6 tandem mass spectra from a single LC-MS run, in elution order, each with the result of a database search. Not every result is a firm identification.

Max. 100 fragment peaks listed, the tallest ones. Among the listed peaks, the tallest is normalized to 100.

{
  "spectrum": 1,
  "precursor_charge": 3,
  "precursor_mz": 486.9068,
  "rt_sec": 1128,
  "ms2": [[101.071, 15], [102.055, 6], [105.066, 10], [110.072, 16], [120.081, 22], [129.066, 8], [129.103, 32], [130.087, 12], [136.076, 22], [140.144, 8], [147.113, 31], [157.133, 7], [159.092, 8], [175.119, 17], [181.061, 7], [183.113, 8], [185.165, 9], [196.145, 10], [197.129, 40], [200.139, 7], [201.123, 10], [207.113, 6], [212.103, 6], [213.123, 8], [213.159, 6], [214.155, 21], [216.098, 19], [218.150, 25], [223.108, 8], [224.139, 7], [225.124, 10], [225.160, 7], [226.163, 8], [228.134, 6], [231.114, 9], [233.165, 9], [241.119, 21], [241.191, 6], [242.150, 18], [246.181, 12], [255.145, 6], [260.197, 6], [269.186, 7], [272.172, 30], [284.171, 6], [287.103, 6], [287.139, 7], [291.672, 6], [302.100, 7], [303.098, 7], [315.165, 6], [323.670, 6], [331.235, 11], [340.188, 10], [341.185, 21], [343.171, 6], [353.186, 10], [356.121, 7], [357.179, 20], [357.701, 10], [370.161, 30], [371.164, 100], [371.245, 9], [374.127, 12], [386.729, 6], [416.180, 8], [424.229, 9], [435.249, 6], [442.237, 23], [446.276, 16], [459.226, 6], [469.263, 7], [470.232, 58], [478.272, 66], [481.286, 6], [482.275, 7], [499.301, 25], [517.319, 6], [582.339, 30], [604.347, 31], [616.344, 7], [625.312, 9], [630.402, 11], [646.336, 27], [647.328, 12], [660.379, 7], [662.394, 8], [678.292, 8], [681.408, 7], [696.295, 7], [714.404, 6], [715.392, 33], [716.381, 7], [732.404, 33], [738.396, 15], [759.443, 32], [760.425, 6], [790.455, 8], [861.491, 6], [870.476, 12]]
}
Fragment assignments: 175.119 -> y1, 272.172 -> y2, 371.245 -> y3, 499.301 -> y4, 646.336 -> y5, 323.670 -> y5++, 255.145 -> y2-NH3, 481.286 -> y4-H2O, 482.275 -> y4-NH3, 582.339 -> y5-CH4SO, 291.672 -> y5-CH4SO++, 681.408 -> y6-CH4SO, 696.295 -> b6-H2O, 101.071 -> a1, 120.081 -> imm. F, 136.076 -> imm. Y
Plausible peptides:
1) QFSYTSVM[Oxidation]QVPR, probability 90%
Chemical formula: C64H99N17O20S
Mass error: +0.9 ppm
Bonds covered: 5 of 11
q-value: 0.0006
Further peaks fit a co-eluting peptide: SQEAIWIK/2 at m/z 487.77, with 147.113 -> y1, 216.098 -> b2, 260.197 -> y2, 416.180 -> b4, 446.276 -> y3, 630.402 -> y5, 759.443 -> y6

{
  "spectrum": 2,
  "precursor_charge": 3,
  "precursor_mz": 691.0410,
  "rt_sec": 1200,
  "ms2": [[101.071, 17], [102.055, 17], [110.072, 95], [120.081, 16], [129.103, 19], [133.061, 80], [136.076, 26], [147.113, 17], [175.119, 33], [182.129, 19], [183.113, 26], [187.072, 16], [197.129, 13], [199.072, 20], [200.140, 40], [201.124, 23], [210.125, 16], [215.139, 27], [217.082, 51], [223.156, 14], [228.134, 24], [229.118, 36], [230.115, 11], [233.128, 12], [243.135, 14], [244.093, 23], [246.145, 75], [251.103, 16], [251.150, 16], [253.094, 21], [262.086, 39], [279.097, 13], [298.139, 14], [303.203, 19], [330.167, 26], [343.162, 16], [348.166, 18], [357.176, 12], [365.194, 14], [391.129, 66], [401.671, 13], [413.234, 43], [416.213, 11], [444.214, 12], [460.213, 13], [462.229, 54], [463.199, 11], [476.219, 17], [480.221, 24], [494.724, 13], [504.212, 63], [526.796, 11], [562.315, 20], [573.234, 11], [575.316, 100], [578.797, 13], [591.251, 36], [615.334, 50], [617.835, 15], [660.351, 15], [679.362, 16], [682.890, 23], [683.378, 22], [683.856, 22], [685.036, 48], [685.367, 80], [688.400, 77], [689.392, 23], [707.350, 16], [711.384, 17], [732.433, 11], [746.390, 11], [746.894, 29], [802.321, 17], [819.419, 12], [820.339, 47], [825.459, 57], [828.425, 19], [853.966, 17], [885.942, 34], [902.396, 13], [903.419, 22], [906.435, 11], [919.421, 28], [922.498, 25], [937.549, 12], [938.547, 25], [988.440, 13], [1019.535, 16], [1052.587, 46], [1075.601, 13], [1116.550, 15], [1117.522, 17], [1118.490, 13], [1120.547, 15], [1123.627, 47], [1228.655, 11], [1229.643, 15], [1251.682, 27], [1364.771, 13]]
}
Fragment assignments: 175.119 -> y1, 462.229 -> y4, 575.316 -> y5, 688.400 -> y6, 825.459 -> y7, 413.234 -> y7++, 938.547 -> y8, 1052.587 -> y10, 526.796 -> y10++, 1123.627 -> y11, 562.315 -> y11++, 1251.682 -> y12, 1364.771 -> y13, 682.890 -> y13++, 853.966 -> y16++, 922.498 -> y17++, 615.334 -> y17+++, 228.134 -> b2, 365.194 -> b3, 480.221 -> b4, 707.350 -> b6, 1019.535 -> b9, 617.835 -> y12-NH3++, 210.125 -> b2-H2O, 348.166 -> b3-NH3, 463.199 -> b4-NH3, 591.251 -> b5-NH3, 1116.550 -> b11-NH3, 1228.655 -> b12-H2O, 1229.643 -> b12-NH3, 683.856 -> b13-NH3++, 101.071 -> a1, 200.140 -> a2, 685.036 -> precursor-H2O+++, 685.367 -> precursor-NH3+++, 223.156 -> internal LH-CO, 244.093 -> internal DQ, 251.150 -> internal LH, 253.094 -> internal HD, 343.162 -> internal DQV, 102.055 -> imm. E, 110.072 -> imm. H
Plausible peptides:
1) QVHDQVLQAGGLHIIGTER, probability 99%
Chemical formula: C89H147N29O28
Mass error: +2.0 ppm
Bonds covered: 13 of 18
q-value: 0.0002

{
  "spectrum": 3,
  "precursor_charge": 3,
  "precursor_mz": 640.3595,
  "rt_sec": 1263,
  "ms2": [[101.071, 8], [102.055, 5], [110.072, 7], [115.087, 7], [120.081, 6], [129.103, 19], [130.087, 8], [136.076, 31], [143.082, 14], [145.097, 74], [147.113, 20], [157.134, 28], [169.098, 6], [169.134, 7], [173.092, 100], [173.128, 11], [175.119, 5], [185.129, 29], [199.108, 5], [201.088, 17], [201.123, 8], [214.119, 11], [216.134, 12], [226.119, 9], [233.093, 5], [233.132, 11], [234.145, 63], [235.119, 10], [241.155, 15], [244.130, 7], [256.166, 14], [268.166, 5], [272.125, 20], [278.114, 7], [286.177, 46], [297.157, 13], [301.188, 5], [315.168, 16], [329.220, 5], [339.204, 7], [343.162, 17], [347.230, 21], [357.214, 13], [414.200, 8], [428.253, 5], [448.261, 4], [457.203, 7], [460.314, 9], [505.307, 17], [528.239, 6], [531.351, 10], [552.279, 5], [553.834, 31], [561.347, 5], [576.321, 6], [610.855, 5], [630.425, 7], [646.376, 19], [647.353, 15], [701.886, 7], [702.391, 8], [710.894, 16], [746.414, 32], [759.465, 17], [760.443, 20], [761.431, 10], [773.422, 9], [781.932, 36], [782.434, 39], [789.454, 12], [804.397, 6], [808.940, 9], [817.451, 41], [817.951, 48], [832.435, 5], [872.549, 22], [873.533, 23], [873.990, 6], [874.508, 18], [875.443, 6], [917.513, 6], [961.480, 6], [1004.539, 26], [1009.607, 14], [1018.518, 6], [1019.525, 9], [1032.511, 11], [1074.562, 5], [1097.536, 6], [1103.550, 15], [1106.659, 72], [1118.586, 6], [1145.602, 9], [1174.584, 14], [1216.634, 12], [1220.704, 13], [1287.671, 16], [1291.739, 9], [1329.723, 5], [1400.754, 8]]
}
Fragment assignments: 147.113 -> y1, 234.145 -> y2, 347.230 -> y3, 460.314 -> y4, 531.351 -> y5, 630.425 -> y6, 759.465 -> y7, 872.549 -> y8, 1009.607 -> y9, 505.307 -> y9++, 1106.659 -> y10, 553.834 -> y10++, 1220.704 -> y11, 610.855 -> y11++, 1291.739 -> y12, 646.376 -> y12++, 710.894 -> y13++, 746.414 -> y14++, 781.932 -> y15++, 817.451 -> y16++, 873.990 -> y17++, 173.092 -> b2, 286.177 -> b3, 357.214 -> b4, 428.253 -> b5, 129.103 -> y1-H2O, 130.087 -> y1-NH3, 216.134 -> y2-H2O, 329.220 -> y3-H2O, 701.886 -> y13-H2O++, 773.422 -> y15-NH3++, 808.940 -> y16-NH3++, 268.166 -> b3-H2O, 339.204 -> b4-H2O, 145.097 -> a2, 115.087 -> internal AA-CO, 143.082 -> internal AA, 157.134 -> internal AI-CO, 173.128 -> internal IS-CO, 185.129 -> internal AI, 201.088 -> internal AE, 201.123 -> internal IS, 214.119 -> internal AAA, 235.119 -> internal PH, 256.166 -> internal AIA, 272.125 -> internal AAE, 343.162 -> internal AAAE, 647.353 -> internal PHLEVA, 102.055 -> imm. E, 110.072 -> imm. H, 702.391 -> y13-H2O++ isotope, 782.434 -> y15++ isotope, 817.951 -> y16++ isotope
Plausible peptides:
1) TAIAAAEANPHLEVALISK, probability 99%
Chemical formula: C85H143N23O27
Mass error: +2.2 ppm
Bonds covered: 17 of 18
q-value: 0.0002

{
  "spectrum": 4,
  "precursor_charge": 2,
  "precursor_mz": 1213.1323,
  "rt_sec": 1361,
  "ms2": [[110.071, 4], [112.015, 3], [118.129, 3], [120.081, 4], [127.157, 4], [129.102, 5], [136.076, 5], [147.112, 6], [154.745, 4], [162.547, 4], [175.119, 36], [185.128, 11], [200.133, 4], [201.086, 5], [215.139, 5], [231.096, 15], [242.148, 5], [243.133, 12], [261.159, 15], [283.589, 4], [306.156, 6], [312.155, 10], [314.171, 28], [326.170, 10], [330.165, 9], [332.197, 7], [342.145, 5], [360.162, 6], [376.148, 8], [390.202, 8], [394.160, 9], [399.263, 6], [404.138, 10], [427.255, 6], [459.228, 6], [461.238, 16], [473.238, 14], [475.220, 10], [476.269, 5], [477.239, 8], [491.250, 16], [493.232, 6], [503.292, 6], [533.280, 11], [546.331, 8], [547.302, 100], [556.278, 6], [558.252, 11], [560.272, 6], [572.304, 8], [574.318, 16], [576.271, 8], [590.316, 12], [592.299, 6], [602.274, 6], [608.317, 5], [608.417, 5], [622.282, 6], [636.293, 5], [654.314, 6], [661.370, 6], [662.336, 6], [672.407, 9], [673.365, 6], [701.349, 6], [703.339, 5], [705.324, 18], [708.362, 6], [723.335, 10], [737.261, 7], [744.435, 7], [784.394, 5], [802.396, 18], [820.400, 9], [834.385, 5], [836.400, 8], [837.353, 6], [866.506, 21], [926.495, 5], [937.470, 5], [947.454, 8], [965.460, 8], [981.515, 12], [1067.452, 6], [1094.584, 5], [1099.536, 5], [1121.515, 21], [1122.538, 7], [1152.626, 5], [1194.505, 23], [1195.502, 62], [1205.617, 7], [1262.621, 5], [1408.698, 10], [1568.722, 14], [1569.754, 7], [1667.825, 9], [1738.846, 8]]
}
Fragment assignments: 147.112 -> y1, 672.407 -> y6, 981.515 -> y9, 1094.584 -> y10, 1408.698 -> y13, 1568.722 -> y14, 1667.825 -> y15, 1738.846 -> y16, 185.128 -> b2, 314.171 -> b3, 427.255 -> b4, 574.318 -> b5, 129.102 -> y1-H2O, 1205.617 -> y11-NH3, 546.331 -> a5, 110.071 -> imm. H, 120.081 -> imm. F
Plausible peptides:
1) LAEIFIAVC[Carbamidomethyl]GEQLDGHGQNLIK, probability 90%
Chemical formula: C107H173N29O33S
Mass error: +1.2 ppm
Bonds covered: 12 of 21
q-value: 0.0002

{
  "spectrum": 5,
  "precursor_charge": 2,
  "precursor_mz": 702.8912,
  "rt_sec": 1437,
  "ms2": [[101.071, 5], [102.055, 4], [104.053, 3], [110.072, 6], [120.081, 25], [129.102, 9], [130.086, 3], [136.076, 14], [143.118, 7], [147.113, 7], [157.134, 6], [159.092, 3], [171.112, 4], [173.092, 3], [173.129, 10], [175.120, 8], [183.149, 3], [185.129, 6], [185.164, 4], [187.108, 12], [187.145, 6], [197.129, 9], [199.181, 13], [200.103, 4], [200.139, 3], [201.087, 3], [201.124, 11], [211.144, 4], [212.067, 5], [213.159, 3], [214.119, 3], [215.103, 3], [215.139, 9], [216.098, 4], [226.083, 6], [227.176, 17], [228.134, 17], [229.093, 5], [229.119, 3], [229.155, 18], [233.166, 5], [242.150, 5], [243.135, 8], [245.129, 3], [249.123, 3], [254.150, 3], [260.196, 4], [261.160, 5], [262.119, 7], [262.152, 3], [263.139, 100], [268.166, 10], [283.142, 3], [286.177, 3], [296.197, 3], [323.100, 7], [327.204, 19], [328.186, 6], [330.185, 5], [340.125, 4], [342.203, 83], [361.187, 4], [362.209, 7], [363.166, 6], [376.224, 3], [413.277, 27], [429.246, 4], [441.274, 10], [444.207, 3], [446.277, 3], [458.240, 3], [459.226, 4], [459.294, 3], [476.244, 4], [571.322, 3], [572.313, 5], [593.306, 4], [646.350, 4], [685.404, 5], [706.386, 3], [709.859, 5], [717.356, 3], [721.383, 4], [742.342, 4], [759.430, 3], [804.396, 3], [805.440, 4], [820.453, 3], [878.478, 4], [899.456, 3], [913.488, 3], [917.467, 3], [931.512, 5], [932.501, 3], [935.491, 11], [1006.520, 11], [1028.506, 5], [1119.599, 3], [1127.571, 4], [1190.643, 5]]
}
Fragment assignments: 147.113 -> y1, 459.294 -> y5, 721.383 -> y7, 820.453 -> y8, 935.491 -> y9, 1006.520 -> y10, 1119.599 -> y11, 1190.643 -> y12, 646.350 -> y13++, 215.139 -> b2, 286.177 -> b3, 129.102 -> y1-H2O, 130.086 -> y1-NH3, 200.139 -> y2-H2O, 201.124 -> y2-NH3, 917.467 -> y9-H2O, 197.129 -> b2-H2O, 268.166 -> b3-H2O, 187.145 -> a2, 120.081 -> imm. F
Plausible peptides:
1) ITAIADVFDALGAK, probability 70%
2) ITALADVFDALGAK, probability 30%

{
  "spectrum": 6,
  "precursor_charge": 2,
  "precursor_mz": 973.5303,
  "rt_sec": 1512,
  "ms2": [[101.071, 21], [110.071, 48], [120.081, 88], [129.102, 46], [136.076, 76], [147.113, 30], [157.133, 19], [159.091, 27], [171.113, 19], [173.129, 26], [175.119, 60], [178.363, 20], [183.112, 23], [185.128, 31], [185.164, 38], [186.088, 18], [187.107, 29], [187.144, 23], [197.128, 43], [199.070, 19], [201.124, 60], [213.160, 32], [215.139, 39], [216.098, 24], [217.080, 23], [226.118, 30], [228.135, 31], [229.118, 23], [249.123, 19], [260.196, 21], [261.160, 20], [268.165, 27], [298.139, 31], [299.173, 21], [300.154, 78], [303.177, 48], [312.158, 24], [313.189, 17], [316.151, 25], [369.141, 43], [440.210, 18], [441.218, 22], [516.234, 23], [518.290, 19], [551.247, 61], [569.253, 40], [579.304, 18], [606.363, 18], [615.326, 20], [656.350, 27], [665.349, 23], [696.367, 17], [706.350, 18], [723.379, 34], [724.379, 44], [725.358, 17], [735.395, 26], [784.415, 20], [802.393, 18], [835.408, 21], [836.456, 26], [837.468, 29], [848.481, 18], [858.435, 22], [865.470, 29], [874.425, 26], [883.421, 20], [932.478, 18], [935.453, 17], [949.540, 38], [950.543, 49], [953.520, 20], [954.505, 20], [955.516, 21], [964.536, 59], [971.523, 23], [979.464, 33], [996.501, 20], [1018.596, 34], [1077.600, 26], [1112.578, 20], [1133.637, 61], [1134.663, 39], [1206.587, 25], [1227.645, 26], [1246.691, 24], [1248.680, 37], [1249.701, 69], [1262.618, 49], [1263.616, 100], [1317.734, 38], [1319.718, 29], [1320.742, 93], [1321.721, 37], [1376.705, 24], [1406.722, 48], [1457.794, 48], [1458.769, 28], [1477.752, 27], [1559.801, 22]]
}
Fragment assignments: 147.113 -> y1, 260.196 -> y2, 606.363 -> y6, 735.395 -> y7, 848.481 -> y8, 1018.596 -> y10, 1133.637 -> y11, 1246.691 -> y12, 1317.734 -> y13, 185.128 -> b2, 300.154 -> b3, 129.102 -> y1-H2O, 518.290 -> y5-NH3, 157.133 -> a2, 964.536 -> precursor-H2O++, 120.081 -> imm. F
Plausible peptides:
1) LADLSEALDGLIEAGAFIK, probability 99%
Chemical formula: C88H144N20O29
Mass error: +2.7 ppm
Bonds covered: 11 of 18
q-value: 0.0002

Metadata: The sample material stems from Vibrio cholerae O1 biovar El Tor str. N16961. Cells lysed by French Press, membranes pelleted by ultracentrifugation, SDS-PAGE gel cut into 10 bands, in-gel trypsin digestion, nanoLC-MS/MS on Orbitrap Fusion Lumos, data-dependent acquisition. The sample: strain: N16961; material: membrane fraction; fraction: gel band 10. The sample was digested using trypsin. Data were collected on Orbitrap Fusion Lumos.